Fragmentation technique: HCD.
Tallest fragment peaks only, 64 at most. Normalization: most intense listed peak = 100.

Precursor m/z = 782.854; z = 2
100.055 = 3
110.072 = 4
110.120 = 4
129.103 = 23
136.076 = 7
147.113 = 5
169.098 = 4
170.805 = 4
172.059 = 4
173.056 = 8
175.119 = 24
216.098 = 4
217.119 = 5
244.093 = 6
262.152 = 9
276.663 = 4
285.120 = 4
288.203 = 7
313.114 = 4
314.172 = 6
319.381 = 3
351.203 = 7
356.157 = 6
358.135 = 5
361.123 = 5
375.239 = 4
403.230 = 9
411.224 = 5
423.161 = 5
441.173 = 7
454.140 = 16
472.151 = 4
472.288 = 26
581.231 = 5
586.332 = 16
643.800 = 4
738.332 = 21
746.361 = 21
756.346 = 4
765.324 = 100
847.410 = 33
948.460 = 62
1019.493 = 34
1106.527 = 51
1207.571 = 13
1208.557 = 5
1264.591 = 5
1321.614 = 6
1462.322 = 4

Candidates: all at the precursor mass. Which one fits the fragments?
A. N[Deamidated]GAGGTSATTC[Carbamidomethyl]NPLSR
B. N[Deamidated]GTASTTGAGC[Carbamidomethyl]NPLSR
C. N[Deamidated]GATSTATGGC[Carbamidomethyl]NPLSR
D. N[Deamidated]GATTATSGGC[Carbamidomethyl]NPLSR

Choice A, N[Deamidated]GAGGTSATTC[Carbamidomethyl]NPLSR.

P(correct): 0.99
Fragment assignments:
* 175.119 = y1
* 262.152 = y2
* 375.239 = y3
* 472.288 = y4
* 586.332 = y5
* 746.361 = y6
* 847.410 = y7
* 948.460 = y8
* 1019.493 = y9
* 1106.527 = y10
* 1207.571 = y11
* 1264.591 = y12
* 1321.614 = y13
* 173.056 = b2
* 244.093 = b3
* 358.135 = b5
* 441.173 = b6-H2O
* 216.098 = a3